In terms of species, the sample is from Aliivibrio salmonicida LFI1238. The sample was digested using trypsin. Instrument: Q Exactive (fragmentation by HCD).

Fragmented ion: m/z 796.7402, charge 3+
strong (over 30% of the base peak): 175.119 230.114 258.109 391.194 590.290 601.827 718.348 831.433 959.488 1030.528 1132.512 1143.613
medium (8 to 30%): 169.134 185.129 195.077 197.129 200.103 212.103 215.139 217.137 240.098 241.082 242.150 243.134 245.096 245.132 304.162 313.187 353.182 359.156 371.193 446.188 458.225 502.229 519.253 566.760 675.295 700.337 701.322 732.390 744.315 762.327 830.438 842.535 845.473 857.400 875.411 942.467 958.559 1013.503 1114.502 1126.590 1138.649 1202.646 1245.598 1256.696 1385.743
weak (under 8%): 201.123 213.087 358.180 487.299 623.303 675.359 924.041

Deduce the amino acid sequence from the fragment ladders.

The precursor at m/z 796.7402, charge 3+, has a neutral mass of 2387.199 Da.

Reading from the C-terminal end, the y series starts at water plus a proton (19.018):
y1 175.119: +156.101 = R
y2 304.162: +129.043 = E
y3 391.194: +87.032 = S
y4 519.253: +128.059 = Q
y5 590.290: +71.037 = A
y6 718.348: +128.058 = Q
y7 831.433: +113.085 = L/I
y8 959.488: +128.055 = Q
y9 1030.528: +71.040 = A
y10 1143.613: +113.085 = L/I
y11 1256.696: +113.083 = L/I
y12 1385.743: +129.047 = E
Interval from the last y ion to the full peptide (MH+): 1002.46 = a gap, left open

Beginning at a proton (1.007), read the b ions from the N-terminus:
b2 230.114: +229.107 = a gap (could be Q + T, in either order)
b3 359.156: +129.042 = E
b4 446.188: +87.032 = S
b6 675.295: +229.107 = a gap (could be Q + T, in either order)
b7 762.327: +87.032 = S
b8 875.411: +113.084 = L/I
b10 1132.512: +257.101 = a gap (could be A + W, or C(+57.02) + P, or E + Q, in either order)
b11 1245.598: +113.086 = L/I

Joining the ladders at b 875.411 and y 1385.743: 128.06 = Q

What the steps support is {229.107}ES{229.107}SLQELLAQLQAQSER; they leave the rest open. I and L are not distinguished.

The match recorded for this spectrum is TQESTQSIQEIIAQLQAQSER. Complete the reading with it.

TQ accounts for the 229.107 gap (calc. 229.106).
TQ accounts for the 229.107 gap (calc. 229.106).
Peptide mass: 2387.193 Da (calculated).

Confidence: secure, 99%
Annotation: {"y9": 1030.53, "y6": 718.35, "y8": 959.49, "y7": 831.43, "y5": 590.29, "y10": 1143.61, "b2": 230.11, "internal-QE": 258.11, "y3": 391.19, "y1": 175.12, "b10": 1132.51, "y4": 519.25, "b3": 359.16, "internal-AQ": 200.10, "internal-IQ": 242.15, "internal-IAQ": 313.19, "internal-IQE": 371.19, "y8-17": 942.47, "y6-17": 701.32, "b7-18": 744.32, "y9-17": 1013.50, "b10-18": 1114.50, "y11": 1256.70, "internal-SIQE": 458.23, "b8": 875.41, "b8-18": 857.40, "b7": 762.33, "y2": 304.16, "internal-IQE-18": 353.18, "b6": 675.30, "b2-18": 212.10, "y12": 1385.74, "y10-17": 1126.59, "b4": 446.19, "internal-EI": 243.13, "b11": 1245.60, "internal-QE-18": 240.10, "internal-IA": 185.13, "internal-EI-28": 215.14, "y6-18": 700.34, "y4-17": 502.23, "internal-SI": 201.12, "b2-17": 213.09}